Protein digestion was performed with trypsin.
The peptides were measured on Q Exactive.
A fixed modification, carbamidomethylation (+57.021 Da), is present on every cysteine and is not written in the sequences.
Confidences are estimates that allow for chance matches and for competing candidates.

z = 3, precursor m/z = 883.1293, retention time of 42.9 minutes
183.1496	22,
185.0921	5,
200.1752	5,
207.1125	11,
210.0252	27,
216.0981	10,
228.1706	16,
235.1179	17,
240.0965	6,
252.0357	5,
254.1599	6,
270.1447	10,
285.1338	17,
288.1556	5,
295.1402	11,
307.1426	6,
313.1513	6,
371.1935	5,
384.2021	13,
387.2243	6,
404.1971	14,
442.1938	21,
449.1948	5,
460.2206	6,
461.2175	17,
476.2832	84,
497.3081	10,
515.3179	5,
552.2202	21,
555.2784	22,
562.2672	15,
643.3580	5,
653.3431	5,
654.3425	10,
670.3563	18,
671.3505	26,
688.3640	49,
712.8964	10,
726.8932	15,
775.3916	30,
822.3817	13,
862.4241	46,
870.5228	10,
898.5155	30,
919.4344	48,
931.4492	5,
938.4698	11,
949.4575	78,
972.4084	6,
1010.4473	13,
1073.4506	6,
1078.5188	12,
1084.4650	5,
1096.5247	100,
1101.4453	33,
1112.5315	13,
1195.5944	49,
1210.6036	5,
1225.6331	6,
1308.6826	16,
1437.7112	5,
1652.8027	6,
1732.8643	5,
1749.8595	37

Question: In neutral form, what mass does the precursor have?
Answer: First m/z − 1.00728, then × 3: 2646.366 Da.

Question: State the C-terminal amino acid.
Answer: Arginine, written R.

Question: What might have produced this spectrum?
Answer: KVTSVVFHPSQELVFSSSPDSTIR
P(correct): 99%

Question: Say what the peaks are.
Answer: [(185.0921, "PS internal"), (200.1752, "a2"), (216.0981, "SQ internal"), (228.1706, "b2"), (235.1179, "HP internal"), (270.1447, "VTS-H2O internal"), (285.1338, "FH internal"), (288.1556, "VTS internal"), (295.1402, "PSQ-H2O internal"), (313.1513, "PSQ internal"), (371.1935, "QEL internal"), (384.2021, "VFH internal"), (387.2243, "VTSV internal"), (442.1938, "PSQE internal"), (476.2832, "y4"), (497.3081, "b5-H2O"), (515.3179, "b5"), (555.2784, "PSQEL internal"), (654.3425, "PSQELV internal"), (670.3563, "b12 2+"), (688.3640, "y6"), (726.8932, "b13 2+"), (775.3916, "y7"), (862.4241, "y8"), (870.5228, "a8"), (898.5155, "b8"), (931.4492, "y9-H2O"), (949.4575, "y9"), (1078.5188, "y10-H2O"), (1096.5247, "y10"), (1195.5944, "y11"), (1210.6036, "y22 2+"), (1308.6826, "y12"), (1437.7112, "y13"), (1652.8027, "y15"), (1749.8595, "y16")]

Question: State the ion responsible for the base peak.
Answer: The peak at m/z 1096.5247 belongs to y10, i.e. the last 10 residues (FSSSPDSTIR), charge 1+.